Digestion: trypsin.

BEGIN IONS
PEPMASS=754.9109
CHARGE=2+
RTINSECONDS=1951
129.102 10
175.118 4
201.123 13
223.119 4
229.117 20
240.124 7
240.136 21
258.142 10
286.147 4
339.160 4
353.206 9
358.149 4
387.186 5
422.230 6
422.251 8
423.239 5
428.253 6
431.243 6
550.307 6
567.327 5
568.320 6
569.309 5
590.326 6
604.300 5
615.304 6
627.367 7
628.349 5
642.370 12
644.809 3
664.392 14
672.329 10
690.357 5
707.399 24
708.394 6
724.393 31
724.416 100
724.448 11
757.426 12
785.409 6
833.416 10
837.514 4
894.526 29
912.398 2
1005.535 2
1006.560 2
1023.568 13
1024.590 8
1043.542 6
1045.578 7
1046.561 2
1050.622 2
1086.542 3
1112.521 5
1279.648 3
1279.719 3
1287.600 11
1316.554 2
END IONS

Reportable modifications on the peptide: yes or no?
No modification to report.

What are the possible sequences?
VEEKEGIPPVQQR
Confidence: 99%

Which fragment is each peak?
* 175.118 = y1
* 201.123 = a2
* 229.117 = b2
* 286.147 = y2-17
* 428.253 = internal KEGI
* 431.243 = y3
* 550.307 = internal PPVQQ
* 567.327 = y10-18(2+)
* 615.304 = b5
* 627.367 = y5
* 672.329 = b6
* 707.399 = y6-17
* 724.416 = y6
* 785.409 = b7
* 837.514 = y7
* 894.526 = y8
* 1005.535 = y9-18
* 1006.560 = y9-17
* 1023.568 = y9